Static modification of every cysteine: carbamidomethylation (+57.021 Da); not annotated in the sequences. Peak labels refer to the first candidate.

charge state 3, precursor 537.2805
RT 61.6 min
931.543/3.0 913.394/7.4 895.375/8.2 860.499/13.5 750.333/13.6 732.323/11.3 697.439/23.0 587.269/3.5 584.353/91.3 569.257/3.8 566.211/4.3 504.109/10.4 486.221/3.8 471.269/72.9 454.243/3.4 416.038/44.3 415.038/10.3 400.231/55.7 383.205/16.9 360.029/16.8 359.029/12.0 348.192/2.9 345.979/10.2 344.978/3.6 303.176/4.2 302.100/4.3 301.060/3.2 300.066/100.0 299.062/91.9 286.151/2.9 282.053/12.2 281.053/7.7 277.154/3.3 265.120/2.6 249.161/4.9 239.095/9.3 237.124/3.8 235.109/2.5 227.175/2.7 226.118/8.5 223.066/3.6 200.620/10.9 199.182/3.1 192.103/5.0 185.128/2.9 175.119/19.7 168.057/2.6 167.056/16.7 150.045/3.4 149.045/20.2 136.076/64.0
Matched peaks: 175.12 is y1, 303.18 is y2, 400.23 is y3, 200.62 is y3++, 471.27 is y4, 584.35 is y5, 697.44 is y6, 860.50 is y7, 931.54 is y8, 265.12 is b2, 566.21 is b5, 750.33 is b7, 913.39 is b8, 286.15 is y2-NH3, 383.21 is y3-NH3, 454.24 is y4-NH3, 732.32 is b7-H2O, 237.12 is a2, 185.13 is int. LA, 199.18 is int. IL-CO, 226.12 is int. PQ, 227.18 is int. IL, 235.11 is int. AY, 249.16 is int. YI-CO, 277.15 is int. YI, 302.10 is int. DGE, 348.19 is int. LAY, 136.08 is Y immonium
Top hit: YTDGELAYILAPQR, 0.99
Elemental formula: C73H112N18O23 | Calculated mass: 1608.8148 Da | Error: +3.0 ppm | Share of listed intensity explained: 53% | Backbone bonds with an ion: 10 of 13 | Protein: Large ribosomal subunit protein uL2 (rplB, Q57CR1) | Position in protein: 96-109 | Stretches of unproven order: Y1-T2, D3-E5

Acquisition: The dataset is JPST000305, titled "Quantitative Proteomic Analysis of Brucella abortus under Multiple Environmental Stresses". Source species: Brucella abortus. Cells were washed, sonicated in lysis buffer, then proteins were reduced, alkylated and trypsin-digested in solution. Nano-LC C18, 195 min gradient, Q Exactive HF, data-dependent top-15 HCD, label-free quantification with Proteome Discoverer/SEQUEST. The peptides result from digestion with trypsin.